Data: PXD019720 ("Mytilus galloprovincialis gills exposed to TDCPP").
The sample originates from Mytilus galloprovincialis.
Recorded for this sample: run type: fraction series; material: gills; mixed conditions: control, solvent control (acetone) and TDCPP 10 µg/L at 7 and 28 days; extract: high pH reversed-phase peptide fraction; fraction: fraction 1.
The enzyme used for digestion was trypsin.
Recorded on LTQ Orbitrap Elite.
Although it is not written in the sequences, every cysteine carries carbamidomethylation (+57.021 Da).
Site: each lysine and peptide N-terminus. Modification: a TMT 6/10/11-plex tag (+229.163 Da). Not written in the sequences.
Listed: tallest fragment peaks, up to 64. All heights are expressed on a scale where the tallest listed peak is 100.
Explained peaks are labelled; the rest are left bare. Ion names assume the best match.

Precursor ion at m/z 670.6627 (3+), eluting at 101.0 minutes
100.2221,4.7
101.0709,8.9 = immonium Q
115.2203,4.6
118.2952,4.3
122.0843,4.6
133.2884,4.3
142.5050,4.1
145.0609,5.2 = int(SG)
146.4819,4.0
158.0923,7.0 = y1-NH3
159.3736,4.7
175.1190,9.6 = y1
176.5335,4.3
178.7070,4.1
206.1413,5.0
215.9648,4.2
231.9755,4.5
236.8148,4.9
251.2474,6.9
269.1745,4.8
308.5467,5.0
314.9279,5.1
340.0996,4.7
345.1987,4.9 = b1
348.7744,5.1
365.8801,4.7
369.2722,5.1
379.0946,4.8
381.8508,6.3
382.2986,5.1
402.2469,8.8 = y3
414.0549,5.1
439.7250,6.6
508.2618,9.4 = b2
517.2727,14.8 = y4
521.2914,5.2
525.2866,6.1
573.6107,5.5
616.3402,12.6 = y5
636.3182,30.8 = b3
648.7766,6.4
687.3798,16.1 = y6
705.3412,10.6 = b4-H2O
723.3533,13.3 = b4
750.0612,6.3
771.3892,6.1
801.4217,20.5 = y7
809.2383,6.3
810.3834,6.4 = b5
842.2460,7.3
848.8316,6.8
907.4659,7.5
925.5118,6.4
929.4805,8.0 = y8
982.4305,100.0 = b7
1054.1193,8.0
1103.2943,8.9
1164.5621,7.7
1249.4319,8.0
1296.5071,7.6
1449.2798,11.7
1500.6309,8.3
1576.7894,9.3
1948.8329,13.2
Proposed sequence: DYQSSGDVQNAVDQVR
Est. probability: 99%
Mods: only the fixed ones; Formula: C80[13C]4H133N24[15N]O32; Theoretical neutral mass: 2008.9653 Da; Precursor error: +0.5 ppm; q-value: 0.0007; Neutral mass: 2008.966 Da; Order taken from the database: G6-D7, Q14-V15